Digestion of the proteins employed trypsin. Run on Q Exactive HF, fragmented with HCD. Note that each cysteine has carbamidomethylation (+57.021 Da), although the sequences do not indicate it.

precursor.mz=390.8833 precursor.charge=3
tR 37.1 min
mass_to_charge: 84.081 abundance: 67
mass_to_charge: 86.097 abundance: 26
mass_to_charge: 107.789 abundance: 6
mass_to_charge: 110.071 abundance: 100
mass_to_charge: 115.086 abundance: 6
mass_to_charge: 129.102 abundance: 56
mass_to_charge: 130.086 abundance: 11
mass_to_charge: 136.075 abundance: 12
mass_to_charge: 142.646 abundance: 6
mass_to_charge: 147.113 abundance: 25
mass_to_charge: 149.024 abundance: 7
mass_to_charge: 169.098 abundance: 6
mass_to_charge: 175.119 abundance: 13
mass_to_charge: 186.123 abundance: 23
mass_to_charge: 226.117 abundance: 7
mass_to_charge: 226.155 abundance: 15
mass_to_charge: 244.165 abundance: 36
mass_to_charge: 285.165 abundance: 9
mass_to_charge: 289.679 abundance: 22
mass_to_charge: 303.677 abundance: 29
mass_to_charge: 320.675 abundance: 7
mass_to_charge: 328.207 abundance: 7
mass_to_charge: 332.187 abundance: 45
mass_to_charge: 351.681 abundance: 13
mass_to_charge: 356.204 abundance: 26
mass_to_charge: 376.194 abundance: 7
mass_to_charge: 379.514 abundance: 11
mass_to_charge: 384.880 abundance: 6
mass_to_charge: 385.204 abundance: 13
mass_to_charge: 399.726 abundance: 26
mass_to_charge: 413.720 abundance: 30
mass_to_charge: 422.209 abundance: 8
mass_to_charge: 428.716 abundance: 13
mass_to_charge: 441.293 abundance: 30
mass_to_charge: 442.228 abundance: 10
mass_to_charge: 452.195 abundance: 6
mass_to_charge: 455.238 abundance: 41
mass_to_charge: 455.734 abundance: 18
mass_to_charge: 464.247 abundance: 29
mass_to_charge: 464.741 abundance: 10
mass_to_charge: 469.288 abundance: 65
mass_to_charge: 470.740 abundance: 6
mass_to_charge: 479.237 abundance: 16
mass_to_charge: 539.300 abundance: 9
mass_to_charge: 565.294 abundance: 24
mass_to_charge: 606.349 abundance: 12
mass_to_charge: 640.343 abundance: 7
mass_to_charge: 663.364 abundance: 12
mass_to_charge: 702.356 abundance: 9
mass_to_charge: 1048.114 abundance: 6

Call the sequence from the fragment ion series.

Precursor m/z = 390.8833, charge = 3+, neutral mass = 1169.628 Da.

Stepping through the y ions from the C-terminus, beginning from water plus a proton (19.018):
y1 147.113: +128.095 = K
y2 244.165: +97.052 = P
y? 565.294: +321.129 = an open gap
y? 702.356: +137.062 = H
Delta mass, final y ion to intact peptide (MH+): 468.28 = an open gap

b-ion ladder, read starting at the N-terminus, from a single proton (1.007):
b2 285.165: +284.158 = a gap consistent with Q + R
b3 356.204: +71.039 = A
b4 469.288: +113.084 = L/I
b5 606.349: +137.061 = H
b6 663.364: +57.015 = G

Between the cleavages of b 663.364 and y 244.165, by the precursor mass: 264.11 = a gap consistent with T + Y

Sequence with mass gaps: [gap 284.158]ALHG[gap 264.11]PK. I and L are not distinguished.

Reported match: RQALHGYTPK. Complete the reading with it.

RQ accounts for the 284.158 gap (calc. 284.160).
YT accounts for the 264.11 gap (calc. 264.111).
Whole peptide: calculated 1169.631 Da, measured 1169.628.

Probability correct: 0.99
Peak labels: imm K-NH3 = 84.081; imm L/I = 86.097; imm H = 110.071; y1-H2O = 129.102; y1-NH3 = 130.086; imm Y = 136.075; y1 = 147.113; y2-H2O = 226.155; y2 = 244.165; b2 = 285.165; b5++ = 303.677; a3 = 328.207; b6++ = 332.187; y6++ = 351.681; b3 = 356.204; precursor-H2O+++ = 384.880; precursor-NH3+++ = 385.204; b7++ = 413.720; a4 = 441.293; b8-H2O++ = 455.238; b8-NH3++ = 455.734; b8++ = 464.247; b4 = 469.288; y5 = 565.294; b5 = 606.349; b6 = 663.364; y6 = 702.356